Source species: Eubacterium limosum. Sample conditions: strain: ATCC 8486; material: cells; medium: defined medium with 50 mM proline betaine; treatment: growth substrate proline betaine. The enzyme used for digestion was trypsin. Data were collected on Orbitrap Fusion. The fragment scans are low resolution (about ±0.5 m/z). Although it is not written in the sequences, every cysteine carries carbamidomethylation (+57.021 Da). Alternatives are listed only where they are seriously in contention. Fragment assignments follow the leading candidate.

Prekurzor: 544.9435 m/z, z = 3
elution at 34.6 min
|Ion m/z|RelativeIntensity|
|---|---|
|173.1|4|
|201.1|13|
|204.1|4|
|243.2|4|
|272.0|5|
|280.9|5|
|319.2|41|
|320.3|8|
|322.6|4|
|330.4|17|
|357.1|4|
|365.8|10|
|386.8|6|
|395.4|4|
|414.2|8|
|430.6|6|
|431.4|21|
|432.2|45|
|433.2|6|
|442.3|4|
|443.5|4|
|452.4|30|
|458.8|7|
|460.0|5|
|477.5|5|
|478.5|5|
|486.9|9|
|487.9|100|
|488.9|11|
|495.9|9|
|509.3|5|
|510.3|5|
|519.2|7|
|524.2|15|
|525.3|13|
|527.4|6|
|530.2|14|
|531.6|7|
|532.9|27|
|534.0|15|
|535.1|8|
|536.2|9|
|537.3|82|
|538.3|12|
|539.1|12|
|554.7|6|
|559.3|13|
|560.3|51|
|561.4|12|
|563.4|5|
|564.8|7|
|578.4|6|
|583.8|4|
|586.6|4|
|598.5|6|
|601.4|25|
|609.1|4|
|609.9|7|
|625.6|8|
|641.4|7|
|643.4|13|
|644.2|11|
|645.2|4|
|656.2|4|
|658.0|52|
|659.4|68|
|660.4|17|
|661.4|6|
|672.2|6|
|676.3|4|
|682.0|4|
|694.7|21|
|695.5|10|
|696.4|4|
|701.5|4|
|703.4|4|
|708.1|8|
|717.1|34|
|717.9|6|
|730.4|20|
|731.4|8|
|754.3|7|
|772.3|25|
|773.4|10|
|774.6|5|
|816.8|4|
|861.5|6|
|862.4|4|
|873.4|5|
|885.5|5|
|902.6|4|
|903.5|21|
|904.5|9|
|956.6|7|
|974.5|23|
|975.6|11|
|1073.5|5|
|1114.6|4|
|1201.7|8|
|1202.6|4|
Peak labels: y2 (204.1), y3 (319.2), y4 (432.2), y5 (560.3), y6 (659.4), y6^2 (330.4), y7 (730.4), y7^2 (365.8), y8 (861.5), y8^2 (431.4), y9^2 (495.9), y13^2 (717.1), b2 (201.1), b5 (530.2), b6 (643.4), b7 (772.3), b7^2 (386.8), b8 (903.5), b8^2 (452.4), b9 (974.5), b9^2 (487.9), b10 (1073.5), b10^2 (537.3), b11 (1201.7), b11^2 (601.4), b12^2 (658.0), y6-H2O (641.4), y9-H2O^2 (486.9), y13-H2O^2 (708.1), b7-H2O (754.3), a2 (173.1), y4 M+1 (433.2), y5 M+1 (561.4), y6 M+1 (660.4), y7 M+1 (731.4), b7 M+1 (773.4), y8 M+1 (862.4), b8 M+1 (904.5), b9 M+1 (975.6)
Leading candidate: TVDDVIEMAVQIN(+0.98)GK
Chance of being right: 98%
PTMs: deamidation on N13; Theoretical neutral mass: 1631.8076 Da; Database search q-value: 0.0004; Protein match: Leucine--tRNA ligase (leuS, A0ABT5UUW2); Location: 738-752; Species: Eubacterium limosum